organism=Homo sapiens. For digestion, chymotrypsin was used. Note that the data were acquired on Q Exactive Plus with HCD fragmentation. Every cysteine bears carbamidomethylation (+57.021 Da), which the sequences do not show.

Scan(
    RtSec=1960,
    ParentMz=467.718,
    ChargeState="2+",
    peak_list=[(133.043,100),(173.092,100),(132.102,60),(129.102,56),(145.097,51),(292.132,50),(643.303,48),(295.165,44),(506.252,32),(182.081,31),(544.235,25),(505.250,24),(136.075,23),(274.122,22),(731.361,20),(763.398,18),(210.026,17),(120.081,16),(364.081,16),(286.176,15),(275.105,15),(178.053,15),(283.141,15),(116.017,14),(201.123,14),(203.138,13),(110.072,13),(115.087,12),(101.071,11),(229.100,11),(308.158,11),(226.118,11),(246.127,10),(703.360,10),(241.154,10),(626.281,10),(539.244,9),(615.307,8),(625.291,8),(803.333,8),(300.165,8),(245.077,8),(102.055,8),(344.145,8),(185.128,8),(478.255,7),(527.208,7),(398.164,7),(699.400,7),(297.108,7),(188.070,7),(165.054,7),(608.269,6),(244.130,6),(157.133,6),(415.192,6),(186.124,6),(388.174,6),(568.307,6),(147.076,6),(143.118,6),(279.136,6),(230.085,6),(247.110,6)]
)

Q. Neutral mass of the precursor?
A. Applying (m/z − 1.00728) × 2 yields 933.421 Da.

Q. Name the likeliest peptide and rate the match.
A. NGKDEVCL
Estimated confidence: high

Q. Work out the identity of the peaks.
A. 133.043 (immonium C(cam)), 132.102 (y1), 292.132 (y2), 643.303 (b6), 544.235 (b5), 274.122 (y2-H2O), 283.141 (b3-NH3), 626.281 (b6-NH3), 615.307 (a6), 625.291 (b6-H2O), 803.333 (b7), 300.165 (b3), 102.055 (immonium E), 344.145 (internal-DEV), 527.208 (b5-NH3), 398.164 (b4-NH3), 415.192 (b4)

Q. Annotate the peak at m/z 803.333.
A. m/z 803.333 is due to b7, that is, the first 7 residues (NGKDEVC), charge 1+.